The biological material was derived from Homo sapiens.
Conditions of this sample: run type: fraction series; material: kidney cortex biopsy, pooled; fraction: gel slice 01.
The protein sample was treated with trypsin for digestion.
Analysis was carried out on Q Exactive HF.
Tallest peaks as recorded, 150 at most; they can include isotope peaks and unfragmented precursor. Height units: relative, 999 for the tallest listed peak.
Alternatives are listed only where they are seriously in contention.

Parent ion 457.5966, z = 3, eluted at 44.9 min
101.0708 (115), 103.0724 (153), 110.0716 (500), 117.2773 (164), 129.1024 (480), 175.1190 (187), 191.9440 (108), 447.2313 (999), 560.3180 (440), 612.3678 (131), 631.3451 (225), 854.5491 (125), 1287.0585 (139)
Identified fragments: 447.23 = y4; 560.32 = y5; 631.35 = y6; 175.12 = y1; 612.37 = b6; 101.07 = Imm-Q
Assignment: KAALLDQALSNAR [0.90]
PTMs: none
Precursor mass error: +0.2 ppm
Bond coverage: 5 of 12
Stretches of unproven order: K1-D6, S10-A12